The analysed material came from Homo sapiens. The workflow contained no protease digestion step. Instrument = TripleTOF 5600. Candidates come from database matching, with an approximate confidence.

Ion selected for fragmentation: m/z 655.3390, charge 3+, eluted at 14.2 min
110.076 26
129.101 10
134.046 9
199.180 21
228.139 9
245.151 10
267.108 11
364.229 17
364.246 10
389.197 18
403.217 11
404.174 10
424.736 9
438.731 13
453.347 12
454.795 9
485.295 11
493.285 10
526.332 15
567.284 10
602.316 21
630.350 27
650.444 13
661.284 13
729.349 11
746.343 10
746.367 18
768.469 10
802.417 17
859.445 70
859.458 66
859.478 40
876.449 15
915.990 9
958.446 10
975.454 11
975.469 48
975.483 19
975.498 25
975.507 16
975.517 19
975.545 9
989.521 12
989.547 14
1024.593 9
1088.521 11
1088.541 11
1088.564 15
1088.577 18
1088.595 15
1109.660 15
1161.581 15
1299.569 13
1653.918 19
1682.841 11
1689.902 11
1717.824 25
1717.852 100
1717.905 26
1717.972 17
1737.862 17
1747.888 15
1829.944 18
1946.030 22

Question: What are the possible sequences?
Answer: LIHEHM[+15.9949]VITDRIENID
Posterior probability: 99%

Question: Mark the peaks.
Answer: {"y1": 134.046, "y8": 975.469, "y9": 1088.564, "y14": 1737.862, "b3": 364.229, "b4": 493.285, "b5": 630.350, "b6++": 389.197, "b7": 876.449, "b7++": 438.731, "b8": 989.521, "b13++": 802.417, "b14": 1717.852, "b14++": 859.445, "b15++": 915.990, "y8-NH3": 958.446, "a2": 199.180, "a14": 1689.902, "internal HEH": 404.174}

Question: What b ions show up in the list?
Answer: b3, b4, b5, b6, b7, b8, b13, b14 and b15.

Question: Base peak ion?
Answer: The peak at m/z 1717.852 is the ion b14, which here means the first 14 residues (LIHEHMVITDRIEN), charge 1+.

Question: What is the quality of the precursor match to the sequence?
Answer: Theoretical m/z 655.3350; mass error +6.0 ppm.